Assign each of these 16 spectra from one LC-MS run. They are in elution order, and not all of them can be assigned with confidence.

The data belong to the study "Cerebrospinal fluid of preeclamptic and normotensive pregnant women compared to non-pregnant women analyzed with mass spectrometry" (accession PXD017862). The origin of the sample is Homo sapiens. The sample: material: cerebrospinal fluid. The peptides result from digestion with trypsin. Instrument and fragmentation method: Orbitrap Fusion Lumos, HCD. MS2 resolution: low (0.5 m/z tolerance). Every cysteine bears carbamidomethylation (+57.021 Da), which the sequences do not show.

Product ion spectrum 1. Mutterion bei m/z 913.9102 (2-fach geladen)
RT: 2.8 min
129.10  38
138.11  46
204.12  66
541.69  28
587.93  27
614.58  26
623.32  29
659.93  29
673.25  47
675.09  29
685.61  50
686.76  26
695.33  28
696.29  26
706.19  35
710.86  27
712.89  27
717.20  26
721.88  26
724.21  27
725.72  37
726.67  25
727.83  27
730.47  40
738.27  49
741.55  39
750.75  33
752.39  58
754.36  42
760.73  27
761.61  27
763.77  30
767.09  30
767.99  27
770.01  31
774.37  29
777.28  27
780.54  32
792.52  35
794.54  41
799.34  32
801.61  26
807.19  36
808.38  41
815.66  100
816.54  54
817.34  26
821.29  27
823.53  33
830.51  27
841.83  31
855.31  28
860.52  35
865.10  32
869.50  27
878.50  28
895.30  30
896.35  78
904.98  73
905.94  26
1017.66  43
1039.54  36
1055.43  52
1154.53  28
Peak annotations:
623.32 → y5
738.27 → y6 +D
1055.43 → y9 +STE
1154.53 → y10 +V
792.52 → y14^2
673.25 → b6
129.10 → y1-18
754.36 → b7-18
904.98 → precursor-18^2
Match: NEKETAVSTEDDSHHK
Confidence: 55%
Close rivals: anything else 45%
Neutral mass: 1825.806 Da

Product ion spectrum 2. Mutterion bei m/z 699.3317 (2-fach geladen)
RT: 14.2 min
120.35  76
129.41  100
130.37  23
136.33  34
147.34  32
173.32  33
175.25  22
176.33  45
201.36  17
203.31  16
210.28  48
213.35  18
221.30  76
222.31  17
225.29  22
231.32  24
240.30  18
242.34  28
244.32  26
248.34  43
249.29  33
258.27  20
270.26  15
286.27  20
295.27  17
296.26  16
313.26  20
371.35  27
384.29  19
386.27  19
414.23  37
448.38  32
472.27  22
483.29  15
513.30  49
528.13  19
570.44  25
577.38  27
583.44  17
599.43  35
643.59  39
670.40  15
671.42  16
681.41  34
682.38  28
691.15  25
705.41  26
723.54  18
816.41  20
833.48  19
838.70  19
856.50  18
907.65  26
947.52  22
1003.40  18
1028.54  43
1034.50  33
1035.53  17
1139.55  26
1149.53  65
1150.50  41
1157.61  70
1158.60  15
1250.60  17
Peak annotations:
147.34 → y1 +K
248.34 → y2 +T
448.38 → y4 +SI
577.38 → y5 +E
705.41 → y6 +Q
833.48 → y7 +Q
947.52 → y8 +N
1034.50 → y9 +S
1149.53 → y10 +D
1250.60 → y11 +T
816.41 → y7-17
221.30 → a2
231.32 → b2-18 or y2-17
1035.53 → y9 M+1
Match: FTDSNQQESITK
Confidence: 99%
Close rivals: none
Explained intensity: 24%
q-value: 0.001
Source protein: SPARC-like protein 1 (SPARCL1, Q14515)
Location: 148-159
Neutral mass: 1396.649 Da

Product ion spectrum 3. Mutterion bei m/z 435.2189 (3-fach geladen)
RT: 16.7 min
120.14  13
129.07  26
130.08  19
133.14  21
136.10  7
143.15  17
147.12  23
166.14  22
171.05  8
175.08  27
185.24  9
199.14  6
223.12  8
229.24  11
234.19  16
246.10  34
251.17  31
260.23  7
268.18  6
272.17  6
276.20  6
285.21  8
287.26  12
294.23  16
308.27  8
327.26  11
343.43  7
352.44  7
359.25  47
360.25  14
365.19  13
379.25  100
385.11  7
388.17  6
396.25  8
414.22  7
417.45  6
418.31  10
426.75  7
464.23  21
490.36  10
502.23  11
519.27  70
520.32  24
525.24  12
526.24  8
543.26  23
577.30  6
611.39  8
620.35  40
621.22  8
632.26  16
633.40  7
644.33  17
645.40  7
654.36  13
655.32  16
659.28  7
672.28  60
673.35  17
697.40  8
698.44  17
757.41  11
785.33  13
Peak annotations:
175.08 → y1 +R
246.10 → y2 +A
359.25 → y3 +L
519.27 → y4 +C
260.23 → y4^2
632.26 → y5 +L
285.21 → b2 +QR
143.15 → b2^2
414.22 → b3 +Q(deam)
543.26 → b4 +E
272.17 → b4^2
672.28 → b5 +E
785.33 → b6 +L
502.23 → y4-17
268.18 → b2-17
525.24 → b4-18
464.23 → b7-18^2
360.25 → y3 M+1
520.32 → y4 M+1
633.40 → y5 M+1
673.35 → b5 M+1
Match: QRQ(deam)EELCLAR
Confidence: 90%
Close rivals: Q(deam)RQEELCLAR 10%
Positional isomers that this scan does not fully resolve.
Explained intensity: 42%
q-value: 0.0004
Source protein: Retinol-binding protein 4 (RBP4, P02753)
Location: 172-181
Neutral mass: 1302.635 Da

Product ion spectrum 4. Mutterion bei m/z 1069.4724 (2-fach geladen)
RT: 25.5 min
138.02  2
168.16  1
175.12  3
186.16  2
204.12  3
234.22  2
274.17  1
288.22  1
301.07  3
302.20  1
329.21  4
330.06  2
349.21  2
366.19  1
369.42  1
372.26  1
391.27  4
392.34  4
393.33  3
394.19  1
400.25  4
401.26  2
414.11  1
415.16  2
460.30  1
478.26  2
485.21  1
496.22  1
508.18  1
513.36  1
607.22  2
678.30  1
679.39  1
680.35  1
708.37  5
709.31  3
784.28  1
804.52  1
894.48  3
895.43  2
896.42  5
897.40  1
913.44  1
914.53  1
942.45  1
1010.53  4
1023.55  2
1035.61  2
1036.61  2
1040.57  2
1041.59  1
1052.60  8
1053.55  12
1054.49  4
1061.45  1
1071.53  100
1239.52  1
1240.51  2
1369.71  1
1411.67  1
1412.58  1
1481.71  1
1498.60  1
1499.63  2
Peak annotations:
234.22 → y2 +SK
708.37 → y6
894.48 → y8 +SV
1023.55 → y9 +E
329.21 → b3 +VDN
400.25 → b4 +A
896.42 → y17-18^2
301.07 → a3
Match: VDNALQSGNSQ(deam)ESVTEQ(deam)DSK
Confidence: 65%
Close rivals: VDNALQ(deam)SGNSQESVTEQ(deam)DSK 10%; VDNALQSGN(deam)SQESVTEQ(deam)DSK 10%; anything else 15%
Positional isomers that this scan does not fully resolve.
Neutral mass: 2136.930 Da

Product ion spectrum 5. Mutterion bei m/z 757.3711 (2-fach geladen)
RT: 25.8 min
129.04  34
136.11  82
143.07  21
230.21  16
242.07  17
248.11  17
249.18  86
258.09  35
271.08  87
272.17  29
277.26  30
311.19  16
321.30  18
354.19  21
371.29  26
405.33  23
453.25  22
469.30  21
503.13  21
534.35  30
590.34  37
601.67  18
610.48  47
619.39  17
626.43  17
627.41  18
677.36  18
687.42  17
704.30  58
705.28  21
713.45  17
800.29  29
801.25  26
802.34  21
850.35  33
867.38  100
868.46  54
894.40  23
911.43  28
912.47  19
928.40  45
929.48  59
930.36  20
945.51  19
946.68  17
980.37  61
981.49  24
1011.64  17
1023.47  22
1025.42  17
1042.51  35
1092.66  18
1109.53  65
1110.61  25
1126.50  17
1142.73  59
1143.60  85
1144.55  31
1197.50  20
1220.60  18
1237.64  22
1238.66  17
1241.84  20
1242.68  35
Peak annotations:
321.30 → y3 +SSK
626.43 → y6 +GTF
713.45 → y7 +S
800.29 → y8 +S
929.48 → y9 +Q(deam)
1042.51 → y10 +I
1143.60 → y11 +T
1242.68 → y12 +V
143.07 → b2 +AA
272.17 → b3 +Q(deam)
371.29 → b4 +V
945.51 → b10
129.04 → y1-18
911.43 → y9-18
354.19 → b4-17
930.36 → y9 M+1
1144.55 → y11 M+1
Match: AAQ(deam)VTIQ(deam)SSGTFSSK
Confidence: 80%
Close rivals: AAQVTIQ(deam)SSGTFSSK isolated at M+1 5%
Deamidation and a 13C precursor both add about 1 Da.
Source protein: Alpha-2-macroglobulin (A2M, P01023)
Location: 1275-1289
Neutral mass: 1512.728 Da

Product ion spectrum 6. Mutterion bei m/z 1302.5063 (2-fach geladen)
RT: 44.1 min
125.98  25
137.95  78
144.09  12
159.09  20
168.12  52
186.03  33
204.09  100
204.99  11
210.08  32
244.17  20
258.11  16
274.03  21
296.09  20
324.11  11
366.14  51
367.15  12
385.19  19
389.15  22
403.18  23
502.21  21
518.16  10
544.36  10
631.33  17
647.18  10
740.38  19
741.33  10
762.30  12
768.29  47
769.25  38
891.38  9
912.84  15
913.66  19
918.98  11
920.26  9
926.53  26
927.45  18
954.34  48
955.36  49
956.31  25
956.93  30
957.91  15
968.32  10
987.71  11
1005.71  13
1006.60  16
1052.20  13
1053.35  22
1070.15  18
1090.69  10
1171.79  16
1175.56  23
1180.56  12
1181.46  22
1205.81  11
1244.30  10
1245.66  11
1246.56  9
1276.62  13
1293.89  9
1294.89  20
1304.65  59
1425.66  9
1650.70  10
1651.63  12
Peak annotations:
389.15 → y3 +NQK
518.16 → y4 +E
647.18 → y5 +E
762.30 → y6 +D
891.38 → y7 +Q(deam)
1650.70 → y13
918.98 → y14^2 +W
403.18 → b3 +DTW
502.21 → b4 +V
631.33 → b5 +E
768.29 → b6 +H
954.34 → b7 +W
1180.56 → b9 +PE
258.11 → y2-17
385.19 → b3-18
740.38 → a6
159.09 → immonium W
1651.63 → y13 M+1
Match: DTWVEHWPEEDECQ(deam)DEENQK
Confidence: 90%
Close rivals: none
Explained intensity: 24%
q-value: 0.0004
Source protein: Complement C3 (C3, P01024)
Location: 1625-1644
Neutral mass: 2602.998 Da

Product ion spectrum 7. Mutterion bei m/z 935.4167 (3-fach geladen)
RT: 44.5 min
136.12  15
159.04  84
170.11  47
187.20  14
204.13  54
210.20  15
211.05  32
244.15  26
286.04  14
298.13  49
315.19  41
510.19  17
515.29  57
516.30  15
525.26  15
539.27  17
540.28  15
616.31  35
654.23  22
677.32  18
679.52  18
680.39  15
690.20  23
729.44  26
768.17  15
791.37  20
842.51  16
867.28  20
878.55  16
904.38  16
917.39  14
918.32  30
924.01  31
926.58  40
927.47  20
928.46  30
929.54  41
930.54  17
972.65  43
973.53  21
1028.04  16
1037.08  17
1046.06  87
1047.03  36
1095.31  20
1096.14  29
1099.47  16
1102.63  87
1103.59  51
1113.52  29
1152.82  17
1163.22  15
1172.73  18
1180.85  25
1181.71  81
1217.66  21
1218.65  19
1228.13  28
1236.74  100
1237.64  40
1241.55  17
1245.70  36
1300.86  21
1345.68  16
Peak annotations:
677.32 → y5
1113.52 → y9
690.20 → y11^2 +HE
972.65 → y16^2
1046.06 → y17^2 +F
1152.82 → y19^2 +NV
1245.70 → y21^2 +EG
315.19 → b2 +WQ
1037.08 → y17-18^2
298.13 → b2-17
136.12 → immonium Y
159.04 → immonium W
Match: WQEGNVFSCSVMHEALHN(deam)HYTQ(deam)K
Confidence: 50%
Close rivals: WQEGN(deam)VFSCSVMHEALHNHYTQ(deam)K 5%; anything else 45%
Positional isomers that this scan does not fully resolve.
Neutral mass: 2803.228 Da

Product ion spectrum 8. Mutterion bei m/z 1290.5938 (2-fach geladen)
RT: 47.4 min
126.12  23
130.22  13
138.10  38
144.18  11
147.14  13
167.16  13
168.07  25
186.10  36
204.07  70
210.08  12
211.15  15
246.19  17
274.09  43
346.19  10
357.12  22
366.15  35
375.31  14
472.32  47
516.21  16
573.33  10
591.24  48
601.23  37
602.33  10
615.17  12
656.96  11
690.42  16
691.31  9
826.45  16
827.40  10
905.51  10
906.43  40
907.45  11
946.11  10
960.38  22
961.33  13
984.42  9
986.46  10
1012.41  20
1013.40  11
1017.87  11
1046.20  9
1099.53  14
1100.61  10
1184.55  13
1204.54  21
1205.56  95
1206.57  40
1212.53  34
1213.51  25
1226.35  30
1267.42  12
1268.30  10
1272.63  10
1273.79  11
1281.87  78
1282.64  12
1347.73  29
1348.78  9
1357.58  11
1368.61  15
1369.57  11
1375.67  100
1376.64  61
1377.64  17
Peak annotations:
147.14 → y1 +K
246.19 → y2 +V
375.31 → y3 +E
591.24 → y5 +SE
690.42 → y6 +V
906.43 → y8 +SQ(deam)
1205.56 → y11 +PSD
1368.61 → y12 +Y
1226.35 → y21^2
357.12 → b3 +ERA
472.32 → b4 +D
601.23 → b5 +E
826.45 → b7 +PQ
1012.41 → b8 +W
1099.53 → b9 +S
1212.53 → b10 +L
1375.67 → b11 +Y
946.11 → b16^2
1357.58 → b11-18
984.42 → a8
1184.55 → a10
573.33 → a5 or y5-18
1281.87 → precursor-18^2
602.33 → b5 M+1
827.40 → b7 M+1
907.45 → y8 M+1
1013.40 → b8 M+1
1100.61 → b9 M+1
1206.57 → y11 M+1
1213.51 → b10 M+1
1369.57 → y12 M+1
1376.64 → b11 M+1
Match: ERADEPQWSLYPSDSQ(deam)VSEEVK
Confidence: 95%
Close rivals: none
Explained intensity: 60%
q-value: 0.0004
Source protein: Secretogranin-1 (CHGB, P05060)
Location: 132-153
Neutral mass: 2579.173 Da

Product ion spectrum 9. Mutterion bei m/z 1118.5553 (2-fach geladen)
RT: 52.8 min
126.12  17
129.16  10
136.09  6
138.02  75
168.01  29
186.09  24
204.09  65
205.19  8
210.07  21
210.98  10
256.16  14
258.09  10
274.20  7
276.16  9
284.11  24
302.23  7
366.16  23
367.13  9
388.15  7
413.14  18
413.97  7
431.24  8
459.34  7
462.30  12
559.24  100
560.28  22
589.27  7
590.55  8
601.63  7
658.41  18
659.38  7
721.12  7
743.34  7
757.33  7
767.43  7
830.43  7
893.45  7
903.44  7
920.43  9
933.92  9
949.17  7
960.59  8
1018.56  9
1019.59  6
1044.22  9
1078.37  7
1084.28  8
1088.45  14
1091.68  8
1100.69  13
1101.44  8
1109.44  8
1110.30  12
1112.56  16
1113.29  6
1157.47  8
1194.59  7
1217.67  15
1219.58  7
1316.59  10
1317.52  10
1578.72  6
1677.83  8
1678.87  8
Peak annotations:
276.16 → y2 +EK
462.30 → y3 +W
559.24 → y4 +P
658.41 → y5 +V
757.33 → y6 +V
920.43 → y7 +Y
1219.58 → y10 +AEV
743.34 → b7
1088.45 → b10 +CNA
1217.67 → b11 +E
1316.59 → b12 +V
1578.72 → b14 +YV
1677.83 → b15 +V
129.16 → y1-18
258.09 → y2-18
960.59 → y16-18^2
1109.44 → precursor-18^2
136.09 → immonium Y
560.28 → y4 M+1
659.38 → y5 M+1
1317.52 → b12 M+1
1678.87 → b15 M+1
Match: KLGQ(deam)SLDCNAEVYVVPWEK
Confidence: 90%
Close rivals: none
Explained intensity: 35%
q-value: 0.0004
Source protein: Kininogen-1 (KNG1, P01042)
Location: 344-362
Neutral mass: 2235.096 Da

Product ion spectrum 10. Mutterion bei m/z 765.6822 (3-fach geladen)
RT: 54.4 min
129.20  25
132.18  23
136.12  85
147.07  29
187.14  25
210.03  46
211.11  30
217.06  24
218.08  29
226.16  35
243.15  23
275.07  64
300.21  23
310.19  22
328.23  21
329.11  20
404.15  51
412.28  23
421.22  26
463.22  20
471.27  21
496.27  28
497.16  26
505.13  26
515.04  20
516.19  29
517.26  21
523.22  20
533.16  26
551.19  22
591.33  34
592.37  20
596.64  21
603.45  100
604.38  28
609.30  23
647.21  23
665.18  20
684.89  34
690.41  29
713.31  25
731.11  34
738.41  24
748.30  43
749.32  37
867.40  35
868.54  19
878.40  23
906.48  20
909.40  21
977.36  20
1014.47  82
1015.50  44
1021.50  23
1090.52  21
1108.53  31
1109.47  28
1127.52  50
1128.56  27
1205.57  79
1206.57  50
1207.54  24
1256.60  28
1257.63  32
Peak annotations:
147.07 → y1 +K
591.33 → y5
690.41 → y6 +V
906.48 → y8 +SQ(deam)
1021.50 → y9 +D
1108.53 → y10 +S
1205.57 → y11 +P
603.45 → y11^2
684.89 → y12^2 +Y
878.40 → y15^2 +WSL
187.14 → b2 +AD
1090.52 → b9
129.20 → y1-18
523.22 → b5-18
909.40 → b8-18
1256.60 → b11-18
136.12 → immonium Y
1206.57 → y11 M+1
Match: ADEPQWSLYPSDSQ(deam)VSEEVK
Confidence: 95%
Close rivals: none
Explained intensity: 33%
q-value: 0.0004
Source protein: Secretogranin-1 (CHGB, P05060)
Location: 134-153
Neutral mass: 2294.025 Da

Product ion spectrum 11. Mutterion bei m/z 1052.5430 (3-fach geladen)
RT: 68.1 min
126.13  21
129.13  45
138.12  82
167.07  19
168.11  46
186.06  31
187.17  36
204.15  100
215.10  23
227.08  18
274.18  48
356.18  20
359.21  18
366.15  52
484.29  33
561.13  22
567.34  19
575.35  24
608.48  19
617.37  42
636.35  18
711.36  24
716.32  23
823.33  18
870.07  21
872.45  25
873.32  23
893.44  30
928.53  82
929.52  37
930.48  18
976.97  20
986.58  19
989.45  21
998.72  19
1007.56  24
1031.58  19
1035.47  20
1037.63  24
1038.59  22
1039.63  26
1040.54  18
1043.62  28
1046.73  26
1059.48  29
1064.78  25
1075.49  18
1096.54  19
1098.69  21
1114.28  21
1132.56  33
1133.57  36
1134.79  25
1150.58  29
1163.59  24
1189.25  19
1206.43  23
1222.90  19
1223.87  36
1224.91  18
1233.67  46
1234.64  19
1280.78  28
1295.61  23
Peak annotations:
617.37 → y5
716.32 → y6 +V
928.53 → y8 +PD
1075.49 → y9 +F
1132.56 → y10 +G
1295.61 → y11 +Y
976.97 → y27^3
711.36 → b6
356.18 → b6^2
561.13 → b10^2
1233.67 → b11 +L
1163.59 → b22^2
129.13 → y1-18
1046.73 → precursor-18^3
929.52 → y8 M+1
1234.64 → b11 M+1
Match: KVPEEQPPNTLIGSLAADYGFPDVGHLYK
Confidence: 90%
Close rivals: none
Explained intensity: 27%
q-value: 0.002
Source protein: Protocadherin-1 (PCDH1, Q08174)
Location: 63-91
Neutral mass: 3154.607 Da

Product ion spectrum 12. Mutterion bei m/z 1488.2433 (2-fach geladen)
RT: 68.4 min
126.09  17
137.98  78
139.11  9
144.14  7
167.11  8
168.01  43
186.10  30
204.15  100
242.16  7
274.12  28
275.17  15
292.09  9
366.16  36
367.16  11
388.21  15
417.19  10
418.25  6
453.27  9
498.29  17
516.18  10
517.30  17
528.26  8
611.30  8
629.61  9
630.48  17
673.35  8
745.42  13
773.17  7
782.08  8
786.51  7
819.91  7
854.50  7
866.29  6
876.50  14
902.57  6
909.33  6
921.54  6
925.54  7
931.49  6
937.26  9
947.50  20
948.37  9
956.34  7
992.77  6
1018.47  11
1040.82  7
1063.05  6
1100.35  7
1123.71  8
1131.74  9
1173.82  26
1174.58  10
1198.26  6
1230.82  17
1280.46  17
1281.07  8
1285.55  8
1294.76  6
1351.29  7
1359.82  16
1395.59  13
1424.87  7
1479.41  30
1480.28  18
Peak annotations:
275.17 → y2 +QK
388.21 → y3 +L
517.30 → y4 +E
630.48 → y5 +L
745.42 → y6 +D
876.50 → y7 +M
947.50 → y8 +A
1018.47 → y9 +A
1131.74 → y10 +L
937.26 → y16^2
1123.71 → y19^2 +EDE
1230.82 → y21^2 +LT
1280.46 → y22^2 +V
417.19 → b4
516.18 → b5 +V
1359.82 → b12
1294.76 → b23^2
1351.29 → b24^2 +L
498.29 → b5-18
611.30 → b6-18
956.34 → b9-18
1479.41 → precursor-18^2
948.37 → y8 M+1
Match: ADQ(deam)TVLTEDEKKELENLAAMDLELQK
Confidence: 95%
Close rivals: none
Explained intensity: 33%
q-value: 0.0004
Source protein: Secretogranin-1 (CHGB, P05060)
Location: 643-668
Neutral mass: 2974.472 Da

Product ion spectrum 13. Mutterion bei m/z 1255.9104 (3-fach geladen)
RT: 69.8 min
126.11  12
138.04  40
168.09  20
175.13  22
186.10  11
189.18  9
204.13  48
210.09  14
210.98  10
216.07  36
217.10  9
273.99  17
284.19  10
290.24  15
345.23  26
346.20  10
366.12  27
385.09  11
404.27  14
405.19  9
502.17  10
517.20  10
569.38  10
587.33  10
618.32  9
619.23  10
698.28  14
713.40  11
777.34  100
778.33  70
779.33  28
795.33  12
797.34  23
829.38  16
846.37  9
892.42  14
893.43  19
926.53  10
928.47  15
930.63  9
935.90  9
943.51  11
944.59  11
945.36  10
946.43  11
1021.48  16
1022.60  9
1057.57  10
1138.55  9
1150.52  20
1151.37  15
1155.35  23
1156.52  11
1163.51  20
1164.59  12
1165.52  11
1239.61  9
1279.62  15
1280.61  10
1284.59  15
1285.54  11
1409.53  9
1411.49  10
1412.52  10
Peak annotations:
175.13 → y1 +R
290.24 → y2 +D
404.27 → y3 +N
517.20 → y4 +L
777.34 → y6 +PY
892.42 → y7 +D
1021.48 → y8 +E
1150.52 → y9 +Q(deam)
1279.62 → y10 +E
216.07 → b2 +SQ
345.23 → b3 +E
618.32 → b6 +TGD
846.37 → b8 +LD
713.40 → b7-18
829.38 → b8-17
1022.60 → y8 M+1
1151.37 → y9 M+1
1280.61 → y10 M+1
Match: SQETGDLDVGGLQETDKIIEVEEEQ(deam)EDPYLNDR isolated at M+1
Confidence: 85%
Close rivals: anything else 15%
Explained intensity: 34%
Source protein: Fibulin-1 (FBLN1, P23142)
Location: 147-179
Neutral mass: 3764.709 Da (M+1 peak)

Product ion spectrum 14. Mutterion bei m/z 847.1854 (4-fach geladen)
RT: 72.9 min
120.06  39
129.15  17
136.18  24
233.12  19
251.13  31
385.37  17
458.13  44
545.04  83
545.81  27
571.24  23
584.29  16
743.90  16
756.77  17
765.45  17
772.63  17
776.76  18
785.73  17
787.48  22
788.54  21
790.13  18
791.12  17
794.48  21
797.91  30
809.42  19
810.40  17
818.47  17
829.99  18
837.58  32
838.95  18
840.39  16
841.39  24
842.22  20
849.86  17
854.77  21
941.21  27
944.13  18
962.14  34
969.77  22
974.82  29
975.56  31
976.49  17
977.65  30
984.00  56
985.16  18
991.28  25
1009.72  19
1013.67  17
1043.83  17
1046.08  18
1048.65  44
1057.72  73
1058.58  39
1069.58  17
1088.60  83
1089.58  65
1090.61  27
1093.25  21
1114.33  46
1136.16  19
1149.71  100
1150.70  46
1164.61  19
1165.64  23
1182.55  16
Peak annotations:
787.48 → y7
1088.60 → y10 +PGF
545.04 → y10^2
797.91 → y15^2
1046.08 → y28^3
251.13 → b2 +LH
584.29 → b5 +AFD
841.39 → b7 +QQ(deam)
1069.58 → b9 +LD
1182.55 → b10 +L
984.00 → b17^2
1057.72 → b18^2 +F
1114.33 → b19^2 +L
1149.71 → b20^2 +A
233.12 → b2-18
1164.61 → b10-18
1165.64 → b10-17
1048.65 → b18-18^2
120.06 → immonium F
1089.58 → y10 M+1
Match: LHAFDQQ(deam)LDLELRPDSSFLAPGFTLQNVGR
Confidence: 50%
Close rivals: LHAFDQ(deam)QLDLELRPDSSFLAPGFTLQNVGR 45%
Positional isomers that this scan does not fully resolve.
Source protein: A disintegrin and metalloproteinase with thrombospondin motifs 1 (ADAMTS1, Q9UHI8)
Location: 78-107
Neutral mass: 3384.712 Da

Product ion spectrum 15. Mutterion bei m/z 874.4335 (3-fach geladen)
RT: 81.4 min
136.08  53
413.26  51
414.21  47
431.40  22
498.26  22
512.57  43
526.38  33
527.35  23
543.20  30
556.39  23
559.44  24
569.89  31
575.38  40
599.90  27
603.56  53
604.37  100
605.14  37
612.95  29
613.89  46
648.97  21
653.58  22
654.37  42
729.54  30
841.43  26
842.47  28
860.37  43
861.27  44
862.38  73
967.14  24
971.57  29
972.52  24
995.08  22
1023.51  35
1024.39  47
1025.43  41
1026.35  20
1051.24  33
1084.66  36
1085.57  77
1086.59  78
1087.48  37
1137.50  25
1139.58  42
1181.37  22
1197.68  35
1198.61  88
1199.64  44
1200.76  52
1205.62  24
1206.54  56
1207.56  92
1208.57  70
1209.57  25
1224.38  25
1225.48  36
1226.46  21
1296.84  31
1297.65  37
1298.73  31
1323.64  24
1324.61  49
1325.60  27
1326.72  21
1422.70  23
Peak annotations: -
Match: unidentified
Neutral mass: 2620.279 Da

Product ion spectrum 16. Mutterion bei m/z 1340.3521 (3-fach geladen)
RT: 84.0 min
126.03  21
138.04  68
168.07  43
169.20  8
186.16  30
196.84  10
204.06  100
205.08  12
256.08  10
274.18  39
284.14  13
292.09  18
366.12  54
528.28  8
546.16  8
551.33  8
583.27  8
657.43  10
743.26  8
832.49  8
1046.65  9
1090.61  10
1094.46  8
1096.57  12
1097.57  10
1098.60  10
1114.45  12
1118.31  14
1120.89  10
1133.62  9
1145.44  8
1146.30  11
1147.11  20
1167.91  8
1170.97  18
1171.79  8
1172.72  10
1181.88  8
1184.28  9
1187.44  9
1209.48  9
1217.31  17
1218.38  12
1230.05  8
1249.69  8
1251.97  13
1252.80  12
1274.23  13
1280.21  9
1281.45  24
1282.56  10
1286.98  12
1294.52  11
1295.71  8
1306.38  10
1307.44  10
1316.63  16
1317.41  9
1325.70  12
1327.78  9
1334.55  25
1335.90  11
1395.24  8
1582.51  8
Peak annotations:
274.18 → y2 +VR
138.04 → y2^2
1094.46 → y9
1209.48 → y10 +N(deam)
1114.45 → y19^2
1170.97 → y20^2 +L
1281.45 → y22^2 +GY
1316.63 → y23^2 +A
1147.11 → y30^3
743.26 → b6
1145.44 → b10
1120.89 → b20^2
256.08 → y2-18
Match: TYSVEYLDSSKLAGYLHTLVQNLVNN(deam)GYVRDETVR isolated at M+1
Confidence: 70%
Close rivals: TYSVEYLDSSKLAGYLHTLVQNLVNNGYVRDETVR isolated at M+2 5%; anything else 25%
Deamidation and a 13C precursor both add about 1 Da.
Neutral mass: 4018.034 Da (M+1 peak)